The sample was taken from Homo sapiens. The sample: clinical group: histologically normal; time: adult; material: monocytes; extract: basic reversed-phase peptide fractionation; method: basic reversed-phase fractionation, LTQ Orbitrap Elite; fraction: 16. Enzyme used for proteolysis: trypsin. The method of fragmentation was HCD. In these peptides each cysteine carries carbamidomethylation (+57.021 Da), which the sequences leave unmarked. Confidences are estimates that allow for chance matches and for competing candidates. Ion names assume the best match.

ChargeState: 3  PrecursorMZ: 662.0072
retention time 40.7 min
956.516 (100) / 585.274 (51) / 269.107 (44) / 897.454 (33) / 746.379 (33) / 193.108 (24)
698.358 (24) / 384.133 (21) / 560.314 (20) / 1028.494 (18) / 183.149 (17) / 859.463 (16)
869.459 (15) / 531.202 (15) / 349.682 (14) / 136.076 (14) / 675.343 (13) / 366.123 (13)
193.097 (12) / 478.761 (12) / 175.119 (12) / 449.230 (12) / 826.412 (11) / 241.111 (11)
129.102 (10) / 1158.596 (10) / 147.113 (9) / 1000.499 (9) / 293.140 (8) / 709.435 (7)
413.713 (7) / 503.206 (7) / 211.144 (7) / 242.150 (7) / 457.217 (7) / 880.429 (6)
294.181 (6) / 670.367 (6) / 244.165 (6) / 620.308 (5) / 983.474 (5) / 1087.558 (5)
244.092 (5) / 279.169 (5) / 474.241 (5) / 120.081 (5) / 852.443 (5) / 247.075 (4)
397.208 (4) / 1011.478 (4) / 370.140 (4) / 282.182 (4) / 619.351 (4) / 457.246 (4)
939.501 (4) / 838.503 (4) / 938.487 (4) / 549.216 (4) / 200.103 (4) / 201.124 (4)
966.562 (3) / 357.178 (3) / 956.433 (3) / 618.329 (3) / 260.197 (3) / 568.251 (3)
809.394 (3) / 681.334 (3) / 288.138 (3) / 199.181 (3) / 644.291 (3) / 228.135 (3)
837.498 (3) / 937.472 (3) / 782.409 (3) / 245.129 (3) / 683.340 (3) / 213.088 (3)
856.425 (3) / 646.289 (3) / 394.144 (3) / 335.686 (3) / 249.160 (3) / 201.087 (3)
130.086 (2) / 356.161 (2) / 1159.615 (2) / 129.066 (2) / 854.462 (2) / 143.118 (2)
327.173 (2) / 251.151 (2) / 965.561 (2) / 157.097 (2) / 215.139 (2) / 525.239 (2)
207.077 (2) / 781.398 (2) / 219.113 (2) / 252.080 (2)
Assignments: 956.516 y9; 585.274 b4; 897.454 b7; 746.379 y7; 698.358 b5; 560.314 y5; 1028.494 b8; 183.149 int. PL-CO; 859.463 y8; 869.459 a7; 349.682 b5^2; 675.343 y6; 478.761 y9^2; 175.119 y1; 449.230 b7^2; 826.412 b6; 1158.596 y11; 1000.499 a8; 293.140 b4^2; 413.713 b6^2; 211.144 int. PL; 242.150 int. QI; 457.217 b3; 880.429 b7-NH3; 670.367 a5; 1087.558 y10; 397.208 int. PLAD; 282.182 int. PLA; 200.103 int. QA; 568.251 b4-NH3; 809.394 b6-NH3; 681.334 b5-NH3
Proposed peptides: {"(carb)-RQEQIQAMPLADSQAVR": "99%"}
Bond coverage: 11 of 16
Species: Homo sapiens
Observed mass: 1983.000 Da